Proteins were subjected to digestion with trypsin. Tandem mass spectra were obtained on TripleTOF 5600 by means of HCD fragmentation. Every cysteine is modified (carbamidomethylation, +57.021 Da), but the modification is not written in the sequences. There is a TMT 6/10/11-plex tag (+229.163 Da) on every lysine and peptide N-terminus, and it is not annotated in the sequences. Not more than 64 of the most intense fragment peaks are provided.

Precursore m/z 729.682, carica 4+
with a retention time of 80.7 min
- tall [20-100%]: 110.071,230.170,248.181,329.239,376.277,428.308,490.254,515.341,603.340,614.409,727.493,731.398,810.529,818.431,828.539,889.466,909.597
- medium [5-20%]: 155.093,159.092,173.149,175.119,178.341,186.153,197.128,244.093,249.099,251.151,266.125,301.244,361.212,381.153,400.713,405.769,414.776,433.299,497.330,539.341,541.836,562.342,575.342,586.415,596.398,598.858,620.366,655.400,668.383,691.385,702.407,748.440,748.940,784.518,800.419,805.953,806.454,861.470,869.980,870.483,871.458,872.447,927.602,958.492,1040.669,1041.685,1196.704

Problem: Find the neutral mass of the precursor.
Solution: 2914.699 Da, calculated as (m/z − 1.00728) × 4.

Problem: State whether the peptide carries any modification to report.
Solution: Nope.

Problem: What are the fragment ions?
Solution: [(376.277, "y1 +K"), (539.341, "y2 +Y"), (668.383, "y3 +E"), (541.836, "y5(2+) +GK"), (1196.704, "y6 +N"), (598.858, "y6(2+)"), (655.400, "y7(2+) +L"), (748.440, "y8(2+) +W"), (805.953, "y9(2+) +D"), (869.980, "y10(2+) +Q"), (329.239, "b1 +V"), (428.308, "b2 +V"), (515.341, "b3 +S"), (614.409, "b4 +V"), (727.493, "b5 +L"), (828.539, "b6 +T"), (927.602, "b7 +V"), (861.470, "y10-17(2+)"), (497.330, "b3-18"), (596.398, "b4-18"), (810.529, "b6-18"), (909.597, "b7-18"), (702.407, "b11-17(2+)"), (301.244, "a1"), (586.415, "a4"), (244.093, "QD internal"), (251.151, "LH internal"), (266.125, "HQ internal"), (381.153, "HQD internal"), (110.071, "imm H"), (159.092, "imm W"), (230.170, "tag ion"), (748.940, "y8(2+) M+1")]

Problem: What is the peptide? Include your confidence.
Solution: VVSVLTVLHQDWLNGKEYK
Conf.: 0.99
Close rivals: n/a

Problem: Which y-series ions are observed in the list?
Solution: y1, y2, y3, y5, y6, y7, y8, y9 and y10.

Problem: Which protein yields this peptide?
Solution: Immunoglobulin gamma-1 heavy chain (P0DOX5), residues 304 to 322; it is shared, with other genes numbering 3.